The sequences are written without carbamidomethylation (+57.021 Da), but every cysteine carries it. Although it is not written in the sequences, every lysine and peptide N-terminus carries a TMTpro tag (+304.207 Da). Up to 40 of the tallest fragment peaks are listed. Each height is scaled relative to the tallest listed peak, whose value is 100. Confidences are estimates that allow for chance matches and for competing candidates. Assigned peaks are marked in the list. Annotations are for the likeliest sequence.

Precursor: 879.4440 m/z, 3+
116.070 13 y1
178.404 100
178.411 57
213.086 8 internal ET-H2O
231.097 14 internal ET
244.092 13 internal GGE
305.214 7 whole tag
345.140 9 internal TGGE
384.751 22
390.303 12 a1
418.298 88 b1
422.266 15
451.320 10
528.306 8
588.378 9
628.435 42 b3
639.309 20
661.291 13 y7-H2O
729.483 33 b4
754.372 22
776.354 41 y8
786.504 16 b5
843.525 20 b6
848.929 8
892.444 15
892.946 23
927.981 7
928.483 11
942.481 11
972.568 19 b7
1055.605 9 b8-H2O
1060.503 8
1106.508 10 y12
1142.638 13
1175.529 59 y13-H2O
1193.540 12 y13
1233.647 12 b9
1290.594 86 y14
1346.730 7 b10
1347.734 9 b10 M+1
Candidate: LPLTGGETCLPSGSSVPGAGLQDP and a sodium ion in place of a proton (+21.982 Da), position not fixed by the fragments
Conf.: very likely, 90%
Other contenders: -

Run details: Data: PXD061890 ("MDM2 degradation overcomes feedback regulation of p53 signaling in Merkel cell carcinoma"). This sample is of Homo sapiens origin. Cleavage enzyme: trypsin. Acquired on Orbitrap Fusion Lumos with HCD.